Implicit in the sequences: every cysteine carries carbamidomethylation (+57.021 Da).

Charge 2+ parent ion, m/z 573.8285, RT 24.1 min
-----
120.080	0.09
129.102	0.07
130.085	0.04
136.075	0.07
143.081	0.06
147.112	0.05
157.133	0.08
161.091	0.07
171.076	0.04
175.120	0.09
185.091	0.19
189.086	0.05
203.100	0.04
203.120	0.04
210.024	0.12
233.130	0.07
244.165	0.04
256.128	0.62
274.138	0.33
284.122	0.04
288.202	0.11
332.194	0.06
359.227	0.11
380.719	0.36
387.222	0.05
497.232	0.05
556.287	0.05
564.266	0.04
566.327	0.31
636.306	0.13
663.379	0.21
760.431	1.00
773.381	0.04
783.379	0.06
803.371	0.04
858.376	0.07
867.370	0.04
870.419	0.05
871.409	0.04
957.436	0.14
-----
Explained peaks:
y1-18	129.102
y1-17	130.085
y1	147.112
b2-18	185.091
b2	203.100
y2	244.165
b3-18	256.128
b3	274.138
y6^2	332.194
a4	359.227
y7^2	380.719
b4	387.222
y5	566.327
y6	663.379
y7	760.431
Sequence: TTAIPPPPQPK
Posterior probability: 0.99
Not ruled out: none found
Modified residues: none
Formula: C53H87N13O15
Theoretical neutral mass: 1145.6445 Da
Share of listed intensity explained: 67%
Backbone bonds with an ion: 7 of 10
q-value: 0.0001
Observed mass: 1145.642 Da
Residues the ladder does not order: P7-Q9

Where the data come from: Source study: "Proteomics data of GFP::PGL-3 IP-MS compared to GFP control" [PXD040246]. Derived from Caenorhabditis elegans. The sample: material: embryos; treatment: heat stress (26 °C); extract: GFP-Trap immunoprecipitation. Digested with trypsin. Acquisition details: instrument Orbitrap Exploris 480, fragmentation HCD.